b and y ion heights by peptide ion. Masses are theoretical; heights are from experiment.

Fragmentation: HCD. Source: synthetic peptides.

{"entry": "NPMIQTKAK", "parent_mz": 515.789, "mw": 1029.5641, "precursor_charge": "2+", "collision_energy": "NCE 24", "mass": [147.113,212.103,343.143,410.241,458.768,575.351,688.435,819.476], "RelativeIntensity": [9.2,9.9,16.5,19.8,100.0,11.3,41.1,16.5], "label": ["y1","b2","b3","y7 2+","y8 2+","y5","y6","y7"]}

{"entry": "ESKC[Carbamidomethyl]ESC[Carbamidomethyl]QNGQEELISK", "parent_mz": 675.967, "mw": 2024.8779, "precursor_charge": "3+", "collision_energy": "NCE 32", "mass": [147.113,217.082,234.145,345.177,347.229,361.145,460.313,505.208,562.211,589.356,590.721,634.250,653.309,718.398,719.272,721.282,783.793,846.457,881.313,903.478,905.409,940.393,1009.371,1017.521,1123.414,1145.580], "RelativeIntensity": [25.8,4.6,100.0,2.0,39.8,2.4,25.5,12.0,1.6,24.1,4.3,10.9,4.1,49.3,1.7,7.7,2.4,13.8,7.1,49.3,4.4,2.9,4.8,29.6,1.8,5.0], "label": ["y1","b2","y2","b3","y3","b6 2+","y4","b4","b9 2+","y5","b10 2+","b5","y11 2+","y6","b12 2+","b6","b13 2+","y7","b7","y8","y15 2+","b16 2+","b8","y9","b9","y10"]}

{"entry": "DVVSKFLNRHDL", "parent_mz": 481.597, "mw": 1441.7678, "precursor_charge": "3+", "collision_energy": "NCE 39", "mass": [132.102,215.103,247.129,314.171,384.188,401.203,457.746,521.793,540.289,565.309,614.844,654.332,656.344,767.416,914.484,1042.579,1129.611], "RelativeIntensity": [12.6,49.3,7.3,2.0,14.3,4.4,12.5,24.7,12.9,36.9,17.0,53.0,2.4,66.6,100.0,9.4,6.1], "label": ["y1","b2","y2","b3","y3","b4","y7 2+","y8 2+","y4","y9 2+","y10 2+","y5","b11 2+","y6","y7","y8","y9"]}

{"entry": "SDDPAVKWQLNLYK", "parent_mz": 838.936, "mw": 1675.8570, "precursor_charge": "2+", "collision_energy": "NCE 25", "mass": [147.113,203.066,310.176,318.093,415.146,423.260,486.183,537.303,546.814,570.788,585.251,596.348,627.809,631.866,650.387,680.393,684.351,713.346,737.906,765.883,778.446,795.420,899.426,964.525,1027.484,1092.620,1140.568,1191.688,1254.611,1262.726,1359.778,1367.695,1530.759], "RelativeIntensity": [4.7,1.0,10.2,3.4,2.2,3.9,9.5,4.2,1.2,0.5,16.9,2.3,2.2,0.7,3.6,100.0,4.8,0.9,27.6,0.9,4.6,0.6,2.8,18.0,1.5,18.4,2.2,5.6,2.5,2.3,1.7,4.6,2.1], "label": ["y1","b2","y2","b3","b4","y3","b5","y4","y8 2+","b10 2+","b6","y9 2+","b11 2+","y10 2+","y5","y11 2+","b12 2+","b7","y12 2+","b13 2+","y6","y13 2+","b8","y7","b9","y8","b10","y9","b11","y10","y11","b12","b13"]}

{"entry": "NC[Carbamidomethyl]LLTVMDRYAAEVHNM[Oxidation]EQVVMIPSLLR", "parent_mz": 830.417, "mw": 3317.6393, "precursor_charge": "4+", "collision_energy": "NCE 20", "mass": [175.119,275.081,293.190,349.732,388.165,464.786,501.249,514.320,585.372,698.456,764.678,773.410,797.701,829.496,829.754,873.434,874.404,891.474,906.457,912.099,928.565,940.140,977.834,991.514,1015.529,1027.633,1146.514,1196.048,1245.582,1311.103], "RelativeIntensity": [2.6,22.3,16.7,4.2,10.1,2.4,5.2,2.5,100.0,14.8,24.8,2.1,25.7,44.1,3.3,5.4,10.9,2.5,3.9,4.6,19.1,13.3,11.5,3.3,20.5,2.5,18.0,25.7,11.0,12.4], "label": ["y1","b2","y5 2+","y6 2+","b3","y8 2+","b4","y9 2+","y5","y6","b19 3+","y13 2+","b20 3+","y7","y21 3+","y22 3+","b22 3+","y15 2+","y23 3+","b23 3+","y8","y24 3+","y25 3+","y17 2+","y26 3+","y9","b19 2+","b20 2+","b21 2+","b22 2+"]}

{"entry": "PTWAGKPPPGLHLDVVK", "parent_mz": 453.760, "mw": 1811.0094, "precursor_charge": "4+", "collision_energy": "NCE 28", "mass": [147.113,173.128,199.108,246.181,321.174,345.250,355.713,358.882,369.700,385.187,391.233,413.893,418.227,456.224,460.277,476.617,489.293,489.930,513.246,522.952,537.819,538.644,551.806,572.326,573.361,586.345,641.341,678.904,710.420,714.422,734.391,783.925,977.578,1074.631], "RelativeIntensity": [18.9,1.9,14.0,4.8,7.3,6.7,11.1,4.5,11.7,8.8,77.0,4.5,3.1,7.9,7.0,5.5,27.6,15.5,3.7,7.7,73.3,18.5,7.3,20.4,12.3,100.0,13.0,8.1,5.2,18.0,11.4,8.8,10.3,2.2], "label": ["y1","y3 2+","b2","y2","b6 2+","y3","y6 2+","y10 3+","b7 2+","b3","y11 3+","b12 3+","b8 2+","b4","y4","y14 3+","y9 2+","b14 3+","b5","b15 3+","y10 2+","y15 3+","b11 2+","y16 3+","y5","y11 2+","b6","y13 2+","y6","y14 2+","b14 2+","b15 2+","y9","y10"]}

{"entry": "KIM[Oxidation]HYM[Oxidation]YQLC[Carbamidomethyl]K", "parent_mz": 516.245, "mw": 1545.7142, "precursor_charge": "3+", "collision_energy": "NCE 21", "mass": [147.113,242.186,263.644,307.143,345.176,356.178,389.222,418.693,420.228,429.696,500.225,526.281,548.286,564.254,579.757,620.796,653.275,689.344,700.812,709.817,711.349,836.379,858.385,1021.448,1158.507], "RelativeIntensity": [40.9,5.5,10.3,27.6,24.4,7.5,4.6,60.6,24.3,8.6,26.3,74.4,22.3,51.8,23.7,40.0,43.3,3.9,24.4,100.0,55.0,3.3,20.5,4.6,3.0], "label": ["y1","b2","b4 2+","y2","b5 2+","y5 2+","b3","b6 2+","y3","y6 2+","b7 2+","b4","y4","b8 2+","y8 2+","b9 2+","y9 2+","b5","b10 2+","y10 2+","y5","b6","y6","y7","y8"]}